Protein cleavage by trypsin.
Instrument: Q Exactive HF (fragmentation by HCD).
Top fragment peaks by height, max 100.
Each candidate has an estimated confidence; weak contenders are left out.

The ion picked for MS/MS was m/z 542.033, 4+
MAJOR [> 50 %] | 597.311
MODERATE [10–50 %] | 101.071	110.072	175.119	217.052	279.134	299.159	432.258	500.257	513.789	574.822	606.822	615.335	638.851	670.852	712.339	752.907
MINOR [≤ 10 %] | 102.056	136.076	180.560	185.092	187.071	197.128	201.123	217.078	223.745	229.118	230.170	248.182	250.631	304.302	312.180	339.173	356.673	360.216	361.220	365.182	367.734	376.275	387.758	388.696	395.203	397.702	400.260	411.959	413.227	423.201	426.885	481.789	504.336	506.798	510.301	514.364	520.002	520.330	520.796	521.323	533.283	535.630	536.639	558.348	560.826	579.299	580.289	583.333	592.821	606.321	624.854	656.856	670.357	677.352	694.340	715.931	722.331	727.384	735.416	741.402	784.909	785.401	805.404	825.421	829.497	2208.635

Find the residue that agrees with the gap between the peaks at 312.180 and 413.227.
Peak-to-peak difference 101.047; matches threonine (T), residue mass 101.048.

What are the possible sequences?
1) [TMT6plex]-M[Oxidation]K[TMT6plex]EYGEQIDPSTHR (high, 99%)

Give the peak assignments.
m/z 175.119: y1
m/z 312.180: y2
m/z 413.227: y3
m/z 500.257: y4
m/z 250.631: y4++
m/z 597.311: y5
m/z 299.159: y5++
m/z 712.339: y6
m/z 356.673: y6++
m/z 825.421: y7
m/z 367.734: b2++
m/z 432.258: b3++
m/z 513.789: b4++
m/z 606.822: b6++
m/z 670.852: b7++
m/z 784.909: b9++
m/z 579.299: y5-H2O
m/z 580.289: y5-NH3
m/z 185.092: int. PS
m/z 187.071: int. GE
m/z 201.123: int. ID-CO
m/z 229.118: int. ID
m/z 423.201: int. PSTH
m/z 101.071: immonium Q
m/z 102.056: immonium E
m/z 110.072: immonium H
m/z 136.076: immonium Y
m/z 230.170: cleaved tag

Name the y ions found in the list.
y1, y2, y3, y4, y5, y6 and y7.

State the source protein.
Canopy FGF signaling regulator 2 (Cnpy2, F7F9V5), residues 89 to 102.